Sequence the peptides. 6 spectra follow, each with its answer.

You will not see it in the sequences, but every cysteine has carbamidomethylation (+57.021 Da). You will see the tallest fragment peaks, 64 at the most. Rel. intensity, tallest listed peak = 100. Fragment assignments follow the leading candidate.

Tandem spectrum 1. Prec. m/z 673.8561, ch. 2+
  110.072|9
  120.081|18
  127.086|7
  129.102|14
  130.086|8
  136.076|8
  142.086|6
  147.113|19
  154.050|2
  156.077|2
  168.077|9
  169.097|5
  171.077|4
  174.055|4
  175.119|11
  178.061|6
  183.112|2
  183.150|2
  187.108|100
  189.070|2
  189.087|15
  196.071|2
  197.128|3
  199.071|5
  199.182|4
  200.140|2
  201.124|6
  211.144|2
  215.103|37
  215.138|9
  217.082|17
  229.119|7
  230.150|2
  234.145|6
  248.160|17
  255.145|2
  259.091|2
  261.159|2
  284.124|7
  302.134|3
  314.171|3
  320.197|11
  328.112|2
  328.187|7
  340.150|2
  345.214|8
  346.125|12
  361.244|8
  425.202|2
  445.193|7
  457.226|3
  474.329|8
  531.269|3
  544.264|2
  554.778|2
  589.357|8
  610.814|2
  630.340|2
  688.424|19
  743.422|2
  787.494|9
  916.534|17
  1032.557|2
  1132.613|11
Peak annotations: 147.113 y1, 248.160 y2, 361.244 y3, 474.329 y4, 589.357 y5, 688.424 y6, 787.494 y7, 916.534 y8, 1132.613 y10, 215.103 b2, 302.134 b3, 129.102 y1-H2O, 130.086 y1-NH3, 230.150 y2-H2O, 284.124 b3-H2O, 187.108 a2, 189.087 internal SE-CO, 197.128 internal LT-H2O, 199.071 internal SE-H2O, 201.124 internal EV-CO, 215.138 internal LT, 217.082 internal SE, 229.119 internal EV, 259.091 internal EE, 314.171 internal VVD, 328.112 internal SEE-H2O, 328.187 internal EVV, 346.125 internal SEE, 445.193 internal VSEE, 457.226 internal EEVV
Matches:
1. DVSEEVVDLLTK, probability 99%
Chemical formula: C58H99N13O23 | Calculated mass: 1345.6977 Da | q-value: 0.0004 | Stretches of unproven order: D1-V2

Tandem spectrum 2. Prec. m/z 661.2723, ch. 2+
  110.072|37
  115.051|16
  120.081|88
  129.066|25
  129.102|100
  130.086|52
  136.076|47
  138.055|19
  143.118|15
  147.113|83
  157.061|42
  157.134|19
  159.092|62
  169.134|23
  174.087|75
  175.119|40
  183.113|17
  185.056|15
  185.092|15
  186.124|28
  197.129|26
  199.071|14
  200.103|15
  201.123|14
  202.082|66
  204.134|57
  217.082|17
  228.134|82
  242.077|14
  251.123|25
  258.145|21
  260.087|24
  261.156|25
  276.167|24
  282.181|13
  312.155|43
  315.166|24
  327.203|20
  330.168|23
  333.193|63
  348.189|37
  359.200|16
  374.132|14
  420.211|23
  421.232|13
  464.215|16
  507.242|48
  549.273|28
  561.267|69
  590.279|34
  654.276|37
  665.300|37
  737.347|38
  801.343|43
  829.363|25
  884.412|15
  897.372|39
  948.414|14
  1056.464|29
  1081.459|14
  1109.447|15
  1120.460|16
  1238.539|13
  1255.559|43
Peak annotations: 147.113 y1, 204.134 y2, 420.211 y4, 507.242 y5, 654.276 y6, 801.343 y7, 948.414 y8, 1120.460 y10, 202.082 b2, 374.132 b4, 129.102 y1-H2O, 130.086 y1-NH3, 186.124 y2-H2O, 315.166 y3-H2O, 590.279 y6-CH4SO, 737.347 y7-CH4SO, 884.412 y8-CH4SO, 1056.464 y10-CH4SO, 185.056 b2-NH3, 242.077 b3-NH3, 174.087 a2, 260.087 internal SGD, 120.081 imm(F)
Matches:
1. NSGDFFM[Oxidation]SSEGK, probability 99%
Chemical formula: C55H80N14O22S | Calculated mass: 1320.5292 Da | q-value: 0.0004 | Stretches of unproven order: N1-S2, G3-D4, S9-E10

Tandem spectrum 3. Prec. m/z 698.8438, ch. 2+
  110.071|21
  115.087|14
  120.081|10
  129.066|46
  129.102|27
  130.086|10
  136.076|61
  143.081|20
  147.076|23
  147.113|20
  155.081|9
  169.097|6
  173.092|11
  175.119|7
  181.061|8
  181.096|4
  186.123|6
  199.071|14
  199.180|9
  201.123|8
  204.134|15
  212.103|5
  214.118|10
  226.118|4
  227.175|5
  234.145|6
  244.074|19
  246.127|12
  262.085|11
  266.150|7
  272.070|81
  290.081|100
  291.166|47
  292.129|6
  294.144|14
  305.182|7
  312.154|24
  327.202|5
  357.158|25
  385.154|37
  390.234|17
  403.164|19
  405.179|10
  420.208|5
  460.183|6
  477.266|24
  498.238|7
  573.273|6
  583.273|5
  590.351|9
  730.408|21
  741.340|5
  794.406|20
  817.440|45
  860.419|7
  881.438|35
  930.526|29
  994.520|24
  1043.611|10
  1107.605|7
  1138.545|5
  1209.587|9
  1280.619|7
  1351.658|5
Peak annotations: 147.113 y1, 204.134 y2, 291.166 y3, 390.234 y4, 477.266 y5, 590.351 y6, 794.406 y8, 881.438 y9, 994.520 y10, 1107.605 y11, 290.081 b2, 403.164 b3, 129.102 y1-H2O, 130.086 y1-NH3, 186.123 y2-H2O, 730.408 y8-CH4SO, 817.440 y9-CH4SO, 930.526 y10-CH4SO, 1043.611 y11-CH4SO, 272.070 b2-H2O, 385.154 b3-H2O, 498.238 b4-H2O, 262.085 a2, 199.180 internal IL-CO, 201.123 internal LS, 227.175 internal IL, 405.179 internal LSGM[Oxidation]
Matches:
1. ECILSGM[Oxidation]LSVSGK, probability 99%
Chemical formula: C57H101N15O21S2 | Calculated mass: 1395.6738 Da | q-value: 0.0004 | Stretches of unproven order: E1-C2, G6-M7

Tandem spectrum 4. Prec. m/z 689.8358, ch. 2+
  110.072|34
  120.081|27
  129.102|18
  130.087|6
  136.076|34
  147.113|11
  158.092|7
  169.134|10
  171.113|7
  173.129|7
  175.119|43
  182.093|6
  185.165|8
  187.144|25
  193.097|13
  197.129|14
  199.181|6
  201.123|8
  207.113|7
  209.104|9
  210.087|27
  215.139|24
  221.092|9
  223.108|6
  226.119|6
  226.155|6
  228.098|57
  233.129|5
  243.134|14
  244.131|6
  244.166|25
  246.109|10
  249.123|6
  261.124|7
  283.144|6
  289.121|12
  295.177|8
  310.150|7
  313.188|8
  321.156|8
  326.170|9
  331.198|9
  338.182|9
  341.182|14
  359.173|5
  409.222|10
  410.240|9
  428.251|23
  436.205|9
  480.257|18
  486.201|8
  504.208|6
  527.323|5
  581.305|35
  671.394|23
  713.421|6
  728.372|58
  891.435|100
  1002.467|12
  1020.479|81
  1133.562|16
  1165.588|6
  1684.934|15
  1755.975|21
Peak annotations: 175.119 y1, 338.182 y2, 409.222 y3, 480.257 y4, 581.305 y5, 728.372 y6, 891.435 y7, 1020.479 y8, 1133.562 y9, 246.109 b3, 158.092 y1-NH3, 321.156 y2-NH3, 1002.467 y8-H2O, 228.098 b3-H2O, 341.182 b4-H2O, 187.144 internal TL-CO, 197.129 internal TL-H2O, 215.139 internal TL, 226.119 internal TAA-H2O, 243.134 internal LE, 244.131 internal TAA, 249.123 internal FT, 120.081 imm(F), 136.076 imm(Y)
Matches:
1. GSTLEYFTAAYR, probability 99%
Chemical formula: C63H91N15O20 | Calculated mass: 1377.6565 Da | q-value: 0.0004 | Stretches of unproven order: G1-T3

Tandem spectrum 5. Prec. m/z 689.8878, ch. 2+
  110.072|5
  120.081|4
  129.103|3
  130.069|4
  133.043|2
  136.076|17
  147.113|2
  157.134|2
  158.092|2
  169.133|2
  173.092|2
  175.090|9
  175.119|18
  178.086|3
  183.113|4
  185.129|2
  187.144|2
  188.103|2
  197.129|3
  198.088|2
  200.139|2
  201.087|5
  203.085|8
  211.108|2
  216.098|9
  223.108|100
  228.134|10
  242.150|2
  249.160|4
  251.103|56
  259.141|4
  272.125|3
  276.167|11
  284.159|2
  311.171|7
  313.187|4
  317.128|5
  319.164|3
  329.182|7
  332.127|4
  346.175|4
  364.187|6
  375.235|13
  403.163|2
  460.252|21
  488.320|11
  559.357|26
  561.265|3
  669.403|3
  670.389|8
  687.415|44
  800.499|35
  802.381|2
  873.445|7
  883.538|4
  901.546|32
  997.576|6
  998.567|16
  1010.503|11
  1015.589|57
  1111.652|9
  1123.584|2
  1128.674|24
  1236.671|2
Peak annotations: 175.119 y1, 276.167 y2, 375.235 y3, 488.320 y4, 559.357 y5, 687.415 y6, 800.499 y7, 901.546 y8, 1015.589 y9, 1128.674 y10, 251.103 b2, 364.187 b3, 158.092 y1-NH3, 259.141 y2-NH3, 669.403 y6-H2O, 670.389 y6-NH3, 883.538 y8-H2O, 997.576 y9-H2O, 998.567 y9-NH3, 1111.652 y10-NH3, 346.175 b3-H2O, 561.265 b5-H2O, 873.445 b8-H2O, 223.108 a2, 157.134 internal AL-CO, 185.129 internal AL, 188.103 internal NT-CO, 198.088 internal NT-H2O, 200.139 internal LN-CO, 216.098 internal NT, 228.134 internal LN, 242.150 internal LQ, 311.171 internal LNT-H2O, 313.187 internal LQA, 329.182 internal LNT, 136.076 imm(Y)
Matches:
1. SYLNTLQALVTR, probability 99%
Chemical formula: C61H103N17O19 | Calculated mass: 1377.7616 Da | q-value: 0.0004 | Stretches of unproven order: S1-Y2

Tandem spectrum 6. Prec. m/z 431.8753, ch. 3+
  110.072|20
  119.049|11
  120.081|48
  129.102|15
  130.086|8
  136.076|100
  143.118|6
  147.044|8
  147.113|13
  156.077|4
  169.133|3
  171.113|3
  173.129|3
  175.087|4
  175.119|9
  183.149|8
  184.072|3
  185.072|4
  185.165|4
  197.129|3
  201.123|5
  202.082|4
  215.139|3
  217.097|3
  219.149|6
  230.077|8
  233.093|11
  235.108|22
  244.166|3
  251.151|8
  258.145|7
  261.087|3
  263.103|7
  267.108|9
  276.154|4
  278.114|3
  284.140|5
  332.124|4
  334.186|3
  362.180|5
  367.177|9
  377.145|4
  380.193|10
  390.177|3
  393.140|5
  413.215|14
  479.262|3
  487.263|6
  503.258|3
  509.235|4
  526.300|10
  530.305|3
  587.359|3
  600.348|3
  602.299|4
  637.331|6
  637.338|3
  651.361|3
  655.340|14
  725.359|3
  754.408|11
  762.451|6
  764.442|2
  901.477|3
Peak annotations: 147.113 y1, 276.154 y2, 413.215 y3, 526.300 y4, 655.340 y5, 754.408 y6, 901.477 y7, 278.114 b2, 393.140 b3, 129.102 y1-H2O, 130.086 y1-NH3, 258.145 y2-H2O, 637.331 y5-H2O, 261.087 b2-NH3, 202.082 internal ND-CO, 230.077 internal ND, 235.108 internal DF-CO, 251.151 internal LH, 263.103 internal DF, 267.108 internal HE, 362.180 internal ELH-H2O, 377.145 internal NDF, 380.193 internal ELH, 479.262 internal VELH, 509.235 internal ELHE, 110.072 imm(H), 120.081 imm(F), 136.076 imm(Y)
Matches:
1. YNDFVELHEK, probability 99%
Chemical formula: C59H84N14O19 | Calculated mass: 1292.6037 Da | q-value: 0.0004 | Stretches of unproven order: Y1-N2

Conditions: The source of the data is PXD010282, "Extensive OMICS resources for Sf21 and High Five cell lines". Species listed for the study: Spodoptera frugiperda and Trichoplusia ni. The proteins underwent trypsin digestion. These are deconvoluted peaks, so an ion of higher charge, the precursor included, can appear at its 1+ m/z.